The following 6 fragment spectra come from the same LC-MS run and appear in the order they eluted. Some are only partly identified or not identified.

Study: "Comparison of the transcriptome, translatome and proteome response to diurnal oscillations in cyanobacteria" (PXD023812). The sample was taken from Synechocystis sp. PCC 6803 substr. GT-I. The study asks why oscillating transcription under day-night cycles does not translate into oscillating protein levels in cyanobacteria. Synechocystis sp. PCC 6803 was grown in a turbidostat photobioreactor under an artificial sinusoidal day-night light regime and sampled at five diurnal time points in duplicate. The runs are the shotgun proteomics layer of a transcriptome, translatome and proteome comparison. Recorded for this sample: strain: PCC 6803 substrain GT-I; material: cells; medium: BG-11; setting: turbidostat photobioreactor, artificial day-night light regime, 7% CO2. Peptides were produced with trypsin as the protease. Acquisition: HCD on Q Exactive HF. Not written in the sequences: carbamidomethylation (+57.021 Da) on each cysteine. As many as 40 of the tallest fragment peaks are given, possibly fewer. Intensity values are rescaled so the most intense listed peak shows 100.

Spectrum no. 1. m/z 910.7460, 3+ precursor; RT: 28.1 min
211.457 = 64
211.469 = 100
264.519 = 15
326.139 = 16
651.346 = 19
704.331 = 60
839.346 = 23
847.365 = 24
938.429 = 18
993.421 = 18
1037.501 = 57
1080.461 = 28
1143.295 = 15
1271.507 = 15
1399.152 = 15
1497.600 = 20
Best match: SGGANPAPGSAAVPVSN(deam)NTSN(deam)SSPSSSGNR
Match confidence: 30%
Alternatives: SGGANPAPGSAAVPVSNN(deam)TSN(deam)SSPSSSGNR (25%)
Too few site-determining ions to place the modification firmly.
Marked peaks, taking the likeliest candidate: 704.33 -> y7, 993.42 -> y10, 1080.46 -> y11, 1497.60 -> y15, 847.37 -> y17++, 938.43 -> b12, 1037.50 -> b13

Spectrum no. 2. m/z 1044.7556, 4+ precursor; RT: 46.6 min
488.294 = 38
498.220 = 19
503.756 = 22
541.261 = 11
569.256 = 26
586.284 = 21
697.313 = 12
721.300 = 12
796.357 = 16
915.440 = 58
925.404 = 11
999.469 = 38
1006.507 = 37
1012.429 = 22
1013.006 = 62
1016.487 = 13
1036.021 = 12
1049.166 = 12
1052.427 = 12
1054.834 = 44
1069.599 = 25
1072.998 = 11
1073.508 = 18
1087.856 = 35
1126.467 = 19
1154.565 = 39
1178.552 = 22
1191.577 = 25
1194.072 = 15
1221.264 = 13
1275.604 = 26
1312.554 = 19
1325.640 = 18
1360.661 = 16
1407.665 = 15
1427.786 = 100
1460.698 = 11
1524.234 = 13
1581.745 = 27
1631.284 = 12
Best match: ALTDNAQSLVNGAAQAVYNKFPYTTQTQGN(deam)NFAADQRGK isolated at M+2
Match confidence: 90%
Alternatives: nothing close
Elemental formula: C180H277N53O62 | Calculated mass: 4173.0152 Da | Cleavages seen: 11 of 38 | Protein's organism: Synechocystis sp. | Order not fixed by the main ion series: A1-A6, Q7-N11, G12-Q15, A16-V17, N19-K20, P22-Q26, T27-Q28, G29-N30, N31-D35, Q36-K39
Marked peaks: 488.29 -> y4, 1006.51 -> y9, 503.76 -> y9++, 1178.55 -> y11, 1407.67 -> y13, 999.47 -> y18++, 1073.00 -> y19++, 1194.07 -> y21++, 1275.60 -> y22++, 1360.66 -> y24++, 1524.23 -> y28++, 1016.49 -> y28+++, 586.28 -> b6, 498.22 -> b5-NH3, 569.26 -> b6-NH3, 697.31 -> b7-NH3, 1073.51 -> y19++ M+1

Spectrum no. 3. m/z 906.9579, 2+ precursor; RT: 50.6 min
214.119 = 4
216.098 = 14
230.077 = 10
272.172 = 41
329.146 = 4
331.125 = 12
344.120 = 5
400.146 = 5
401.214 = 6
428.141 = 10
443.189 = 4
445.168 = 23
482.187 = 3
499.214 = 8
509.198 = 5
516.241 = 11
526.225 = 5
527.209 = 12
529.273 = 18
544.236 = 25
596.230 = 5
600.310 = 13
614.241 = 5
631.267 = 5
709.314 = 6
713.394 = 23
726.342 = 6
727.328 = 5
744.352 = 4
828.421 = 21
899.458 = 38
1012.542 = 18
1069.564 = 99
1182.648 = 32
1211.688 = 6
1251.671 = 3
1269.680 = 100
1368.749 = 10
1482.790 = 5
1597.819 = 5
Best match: TNN(deam)NVSLGLADLAGAEPR
Match confidence: 98%
Alternatives: nothing close
Elemental formula: C75H125N23O29 | Calculated mass: 1811.9014 Da | Cleavages seen: 14 of 17 | Protein's organism: Synechocystis sp. | Order not fixed by the main ion series: T1-N2, G14-A15, P17-R18
Marked peaks: 272.17 -> y2, 401.21 -> y3, 529.27 -> y5, 600.31 -> y6, 713.39 -> y7, 828.42 -> y8, 899.46 -> y9, 1012.54 -> y10, 1069.56 -> y11, 1182.65 -> y12, 1269.68 -> y13, 1368.75 -> y14, 1482.79 -> y15, 1597.82 -> y16, 216.10 -> b2, 331.13 -> b3, 445.17 -> b4, 544.24 -> b5, 631.27 -> b6, 744.35 -> b7, 1251.67 -> y13-H2O, 428.14 -> b4-NH3, 526.23 -> b5-H2O, 527.21 -> b5-NH3, 614.24 -> b6-NH3, 726.34 -> b7-H2O, 727.33 -> b7-NH3, 516.24 -> a5, 214.12 -> internal NV, 230.08 -> internal NN(deam), 329.15 -> internal N(deam)NV, 344.12 -> internal NN(deam)N, 443.19 -> internal NN(deam)NV

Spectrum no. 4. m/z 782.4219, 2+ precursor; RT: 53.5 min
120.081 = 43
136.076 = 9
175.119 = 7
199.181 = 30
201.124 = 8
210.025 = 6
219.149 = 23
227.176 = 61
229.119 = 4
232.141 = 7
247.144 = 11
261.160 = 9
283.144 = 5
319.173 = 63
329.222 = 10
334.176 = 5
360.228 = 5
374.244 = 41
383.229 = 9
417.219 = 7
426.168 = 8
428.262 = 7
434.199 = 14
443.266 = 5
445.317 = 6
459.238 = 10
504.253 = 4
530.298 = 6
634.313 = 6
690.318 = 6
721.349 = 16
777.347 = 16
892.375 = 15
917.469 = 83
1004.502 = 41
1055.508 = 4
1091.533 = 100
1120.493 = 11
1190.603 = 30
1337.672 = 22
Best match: LLFVSSPVSSLN(deam)SGR
Match confidence: 99%
Alternatives: nothing close
Elemental formula: C69H114N18O23 | Calculated mass: 1562.8304 Da | Cleavages seen: 11 of 14 | Protein's organism: Synechocystis sp. | Order not fixed by the main ion series: P7-V8, S10-L11
Marked peaks: 175.12 -> y1, 232.14 -> y2, 319.17 -> y3, 434.20 -> y4, 634.31 -> y6, 721.35 -> y7, 917.47 -> y9, 459.24 -> y9++, 1004.50 -> y10, 1091.53 -> y11, 1190.60 -> y12, 1337.67 -> y13, 227.18 -> b2, 374.24 -> b3, 199.18 -> a2, 201.12 -> internal SL, 219.15 -> internal FV-CO, 229.12 -> internal LN(deam), 247.14 -> internal FV, 261.16 -> internal LF, 334.18 -> internal FVS, 360.23 -> internal LFV, 120.08 -> F immonium

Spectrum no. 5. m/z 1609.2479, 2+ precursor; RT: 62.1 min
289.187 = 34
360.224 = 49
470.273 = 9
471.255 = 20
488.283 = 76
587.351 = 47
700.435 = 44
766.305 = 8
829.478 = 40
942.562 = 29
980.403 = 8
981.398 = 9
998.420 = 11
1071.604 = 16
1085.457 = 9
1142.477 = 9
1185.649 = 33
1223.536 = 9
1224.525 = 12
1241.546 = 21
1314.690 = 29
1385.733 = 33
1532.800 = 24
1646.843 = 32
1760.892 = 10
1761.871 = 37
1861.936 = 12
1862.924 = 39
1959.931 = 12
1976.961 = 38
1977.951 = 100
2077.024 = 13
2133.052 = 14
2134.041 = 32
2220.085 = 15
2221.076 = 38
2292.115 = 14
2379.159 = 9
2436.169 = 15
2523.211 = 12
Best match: VNYN(deam)GFSGSASGVNTN(deam)NFAENELELVQAAAK
Match confidence: 45%
Alternatives: VNYN(deam)GFSGSASGVN(deam)TNNFAENELELVQAAAK (15%); VN(deam)YNGFSGSASGVNTN(deam)NFAENELELVQAAAK (10%)
Too few site-determining ions to place the modification firmly.
Marked peaks, taking the likeliest candidate: 289.19 -> y3, 360.22 -> y4, 488.28 -> y5, 587.35 -> y6, 700.44 -> y7, 829.48 -> y8, 942.56 -> y9, 1071.60 -> y10, 1185.65 -> y11, 1314.69 -> y12, 1385.73 -> y13, 1532.80 -> y14, 1646.84 -> y15, 1761.87 -> y16, 1862.92 -> y17, 1976.96 -> y18, 2133.05 -> y20, 2220.09 -> y21, 998.42 -> b10, 1085.46 -> b11, 1142.48 -> b12, 1241.55 -> b13, 471.26 -> y5-NH3, 1959.93 -> y18-NH3, 766.31 -> b7-NH3, 980.40 -> b10-H2O, 981.40 -> b10-NH3, 1223.54 -> b13-H2O, 1224.53 -> b13-NH3, 2134.04 -> y20 M+1, 2221.08 -> y21 M+1

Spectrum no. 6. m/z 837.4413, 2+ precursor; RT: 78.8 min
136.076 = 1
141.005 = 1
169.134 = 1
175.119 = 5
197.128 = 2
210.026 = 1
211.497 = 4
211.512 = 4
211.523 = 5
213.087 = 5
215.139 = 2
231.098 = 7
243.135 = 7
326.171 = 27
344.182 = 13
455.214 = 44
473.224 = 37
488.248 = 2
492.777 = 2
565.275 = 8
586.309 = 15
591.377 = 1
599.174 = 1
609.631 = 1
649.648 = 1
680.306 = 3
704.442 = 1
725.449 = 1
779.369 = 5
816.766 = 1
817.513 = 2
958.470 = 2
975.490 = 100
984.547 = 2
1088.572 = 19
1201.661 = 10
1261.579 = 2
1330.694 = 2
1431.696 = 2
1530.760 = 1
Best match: (fo)-TITELLPVVDNFER
Match confidence: 80%
Alternatives: nothing close
Marked peaks: 175.12 -> y1, 565.28 -> y4, 680.31 -> y5, 779.37 -> y6, 975.49 -> y8, 488.25 -> y8++, 1088.57 -> y9, 1201.66 -> y10, 1330.69 -> y11, 243.14 -> b2, 344.18 -> b3, 473.22 -> b4, 586.31 -> b5, 958.47 -> y8-NH3, 326.17 -> b3-H2O, 455.21 -> b4-H2O, 215.14 -> a2, 169.13 -> internal PV-CO, 197.13 -> internal PV, 213.09 -> internal TE-H2O, 231.10 -> internal TE